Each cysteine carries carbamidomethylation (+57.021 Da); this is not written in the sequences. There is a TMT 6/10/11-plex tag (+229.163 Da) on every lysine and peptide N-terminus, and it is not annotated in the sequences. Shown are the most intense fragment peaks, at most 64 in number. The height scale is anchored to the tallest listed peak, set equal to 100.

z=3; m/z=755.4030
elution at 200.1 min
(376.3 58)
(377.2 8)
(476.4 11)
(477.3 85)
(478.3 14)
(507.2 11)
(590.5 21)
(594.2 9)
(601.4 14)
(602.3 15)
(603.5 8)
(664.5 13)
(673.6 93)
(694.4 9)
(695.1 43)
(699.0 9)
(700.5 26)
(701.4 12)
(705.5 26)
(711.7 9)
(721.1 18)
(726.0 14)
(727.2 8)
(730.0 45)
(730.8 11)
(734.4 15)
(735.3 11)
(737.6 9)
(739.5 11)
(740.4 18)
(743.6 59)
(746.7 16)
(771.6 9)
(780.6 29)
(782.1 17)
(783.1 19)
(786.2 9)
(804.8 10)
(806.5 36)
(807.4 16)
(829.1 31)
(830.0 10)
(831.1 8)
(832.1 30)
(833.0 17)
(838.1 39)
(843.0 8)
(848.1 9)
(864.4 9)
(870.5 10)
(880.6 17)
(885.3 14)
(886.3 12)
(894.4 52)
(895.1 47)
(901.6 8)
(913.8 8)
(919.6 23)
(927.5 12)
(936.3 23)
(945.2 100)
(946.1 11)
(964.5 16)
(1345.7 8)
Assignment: CFGPDGTGPNILTDITK [almost certain, 99%]
Modified residues: only the fixed ones
Molecular formula: C94[13C]8H164N22[15N]2O31S
Theoretical neutral mass: 2263.1924 Da
Precursor error: -2.3 ppm
Backbone bonds with an ion: 9 of 16
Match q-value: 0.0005
Precursor neutral mass: 2263.187 Da
Peptide ends: one end was not made by the enzyme
Stretches of unproven order: C1-F2, P4-T7, G8-I11
Ions assigned: 376.3 y1; 377.2 y1 M+1; 477.3 y2; 478.3 y2 M+1; 590.5 y3; 594.2 b3; 664.5 b11-H2O++; 673.6 b11++; 705.5 y4; 730.0 y12++ or b12++; 771.6 b13-H2O++; 780.6 b13++; 806.5 y5; 807.4 y5 M+1; 829.1 b14-H2O++; 838.1 b14++; 864.4 y15++; 894.4 b15++; 901.6 y6-H2O; 919.6 y6; 945.2 b16++; 964.5 b7; 1345.7 b11

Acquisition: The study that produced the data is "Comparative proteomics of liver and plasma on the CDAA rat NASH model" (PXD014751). The biological source of the sample is Rattus norvegicus. Peptides were generated by digestion with trypsin. Run on Orbitrap Fusion Lumos, fragmented with CID. The fragment scans are low resolution (about ±0.5 m/z).